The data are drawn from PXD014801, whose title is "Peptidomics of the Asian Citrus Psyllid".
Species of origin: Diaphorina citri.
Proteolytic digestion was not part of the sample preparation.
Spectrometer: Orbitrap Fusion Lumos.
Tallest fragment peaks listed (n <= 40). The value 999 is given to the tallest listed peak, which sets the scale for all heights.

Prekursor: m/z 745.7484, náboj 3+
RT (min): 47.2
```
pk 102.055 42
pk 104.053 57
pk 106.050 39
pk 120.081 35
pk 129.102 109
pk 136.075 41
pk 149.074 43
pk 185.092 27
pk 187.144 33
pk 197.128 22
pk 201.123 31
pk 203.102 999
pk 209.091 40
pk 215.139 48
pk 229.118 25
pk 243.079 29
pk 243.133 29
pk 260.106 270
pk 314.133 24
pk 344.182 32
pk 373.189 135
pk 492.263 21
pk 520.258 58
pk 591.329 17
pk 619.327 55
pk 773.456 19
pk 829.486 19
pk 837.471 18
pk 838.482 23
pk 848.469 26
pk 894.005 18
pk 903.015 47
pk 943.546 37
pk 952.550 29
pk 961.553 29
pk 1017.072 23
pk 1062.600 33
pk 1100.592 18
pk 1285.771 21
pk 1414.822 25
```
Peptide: MQIFVKTLTGKTITLEVEPS (0.99)
Modifications: none | Monoisotopic mass: 2234.2232 Da | Backbone bonds with an ion: 11 of 19 | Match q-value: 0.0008
Peak annotations: 102.055 imm E, 104.053 imm M, 106.050 y1, 120.081 imm F, 185.092 y2-H2O, 187.144 int TL-CO, 197.128 int TL-H2O, 201.123 int EV-CO, 203.102 y2, 215.139 int TL, 229.118 int EV, 243.079 b2-NH3, 243.133 int LE, 260.106 b2, 314.133 y3-H2O, 344.182 int TLE, 373.189 b3, 492.263 a4, 520.258 b4, 591.329 a5, 619.327 b5, 829.486 b15-H2O++, 848.469 b7, 894.005 b16-H2O++, 903.015 b16++, 943.546 b8-H2O, 952.550 b17++, 961.553 b8, 1017.072 b18++, 1062.600 b9